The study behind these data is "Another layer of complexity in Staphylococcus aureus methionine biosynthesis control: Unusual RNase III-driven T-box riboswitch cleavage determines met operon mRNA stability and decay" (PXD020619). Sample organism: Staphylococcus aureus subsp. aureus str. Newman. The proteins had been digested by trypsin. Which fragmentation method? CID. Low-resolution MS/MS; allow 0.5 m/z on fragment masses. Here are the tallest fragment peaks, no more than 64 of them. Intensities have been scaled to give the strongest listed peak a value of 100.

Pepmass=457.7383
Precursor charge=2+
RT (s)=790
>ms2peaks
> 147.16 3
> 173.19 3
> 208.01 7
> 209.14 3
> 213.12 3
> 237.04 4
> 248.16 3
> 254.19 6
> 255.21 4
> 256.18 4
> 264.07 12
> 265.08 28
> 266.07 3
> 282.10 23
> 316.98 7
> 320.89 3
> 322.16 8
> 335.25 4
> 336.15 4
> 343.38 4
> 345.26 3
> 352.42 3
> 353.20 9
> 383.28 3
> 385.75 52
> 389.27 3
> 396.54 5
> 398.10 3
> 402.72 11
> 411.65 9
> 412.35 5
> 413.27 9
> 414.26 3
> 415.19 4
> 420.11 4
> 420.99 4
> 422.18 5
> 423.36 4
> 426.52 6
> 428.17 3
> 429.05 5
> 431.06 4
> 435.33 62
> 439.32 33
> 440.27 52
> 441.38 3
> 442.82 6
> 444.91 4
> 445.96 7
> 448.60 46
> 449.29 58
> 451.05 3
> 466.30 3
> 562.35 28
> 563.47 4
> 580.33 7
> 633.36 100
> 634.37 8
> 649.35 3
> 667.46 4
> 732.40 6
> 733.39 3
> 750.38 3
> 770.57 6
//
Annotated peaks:
y1 +K	147.16
y2 +T	248.16
y4 +NS	449.29
y5 +L	562.35
y6 +A	633.36
y7²⁺ +H	385.75
b2 +[Carbamidomethyl]-SH	282.10
b3 +A	353.20
b4 +L	466.30
b5 +N	580.33
b6 +S	667.46
b2-H2O	264.07
b6-H2O	649.35
b7-H2O	750.38
a2	254.19
precursor-H2O²⁺	448.60
y5+i	563.47
y6+i	634.37
Proposed sequence: [Carbamidomethyl]-SHALNSTK (confidence 75%) or SH[Carbamidomethyl]ALNSTK (confidence 10%)
The site of the modification is ambiguous.
Taxon: Staphylococcus aureus
Measured neutral mass: 913.462 Da